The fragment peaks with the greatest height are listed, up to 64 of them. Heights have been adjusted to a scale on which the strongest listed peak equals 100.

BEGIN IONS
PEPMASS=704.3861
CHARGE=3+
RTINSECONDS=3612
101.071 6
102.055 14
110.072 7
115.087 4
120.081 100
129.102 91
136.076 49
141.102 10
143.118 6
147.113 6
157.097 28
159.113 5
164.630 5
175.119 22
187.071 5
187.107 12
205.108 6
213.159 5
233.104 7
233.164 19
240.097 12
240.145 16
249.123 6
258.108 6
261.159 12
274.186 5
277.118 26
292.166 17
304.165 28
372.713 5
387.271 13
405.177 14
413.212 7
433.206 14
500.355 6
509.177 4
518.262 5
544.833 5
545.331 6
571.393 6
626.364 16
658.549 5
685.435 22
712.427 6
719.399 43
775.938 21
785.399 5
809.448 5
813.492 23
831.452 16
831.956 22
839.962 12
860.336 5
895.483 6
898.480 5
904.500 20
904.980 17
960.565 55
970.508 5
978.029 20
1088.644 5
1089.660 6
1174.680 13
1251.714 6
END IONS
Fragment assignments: 175.12 is y1, 274.19 is y2, 387.27 is y3, 500.36 is y4, 571.39 is y5, 685.44 is y6, 813.49 is y7, 960.57 is y8, 1088.64 is y9, 544.83 is y9^2, 1251.71 is y10, 626.36 is y10^2, 719.40 is y12^2, 775.94 is y13^2, 839.96 is y14^2, 904.50 is y15^2, 978.03 is y16^2, 157.10 is b1, 304.17 is b2, 433.21 is b3, 831.45 is y14-NH3^2, 895.48 is y15-H2O^2, 129.10 is a1, 187.07 is int GE, 213.16 is int LV, 240.10 is int EQ-H2O, 249.12 is int FE-CO, 258.11 is int EQ, 277.12 is int FE, 292.17 is int YK, 405.18 is int FEQ, 518.26 is int FEQL, 101.07 is imm Q, 102.06 is imm E, 120.08 is imm F, 136.08 is imm Y, 545.33 is y9^2 isotope, 831.96 is y14-NH3^2 isotope
Suggested sequence: (carb)-LFEQLGEYKFQNALLVR
How sure: very high
Alternatives: none
Modifications: carbamylation on the N-terminus
Molecular formula: C98H151N25O27
Theoretical neutral mass: 2110.1211 Da
Error: +7.3 ppm
Intensity explained: 79%
Cleavages seen: 15 of 16
Protein: Albumin (ALB, P02768)
Organism: Homo sapiens
Neutral mass: 2110.136 Da
Residues the ladder does not order: G6-E7

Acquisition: Sample species: Homo sapiens. Experimental condition: material: macrophage secretome; strain: primary macrophages; method: LC-MS/MS, Q Exactive. The method of fragmentation was HCD.